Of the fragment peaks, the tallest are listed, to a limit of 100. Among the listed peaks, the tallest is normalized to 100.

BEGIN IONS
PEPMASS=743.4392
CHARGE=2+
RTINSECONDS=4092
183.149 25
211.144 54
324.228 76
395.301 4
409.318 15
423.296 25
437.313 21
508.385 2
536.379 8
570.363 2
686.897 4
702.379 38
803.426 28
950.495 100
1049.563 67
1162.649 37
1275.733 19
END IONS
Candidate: IPLLVFTPEVTTR
Assignment confidence: confident, 99%
Share of listed intensity explained: 99%
Cleavage: one end was not made by the enzyme
Stretches of unproven order: P8-R13
Fragment ions:
- y_6, 702.38
- y_7, 803.43
- y_8, 950.50
- y_9, 1049.56
- y_10, 1162.65
- y_11, 1275.73
- y_12++, 686.90
- b_2, 211.14
- b_3, 324.23
- b_4, 437.31
- b_5, 536.38
- a_2, 183.15
- a_4, 409.32
- a_5, 508.39
- internal PLLV, 423.30
- internal PLLVF, 570.36

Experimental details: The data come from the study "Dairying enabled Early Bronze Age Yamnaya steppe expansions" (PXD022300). Experimental condition: organism: Homo sapiens; material: dental calculus (ancient). The proteins had been digested by trypsin. The mass spectrometer was Q Exactive HF.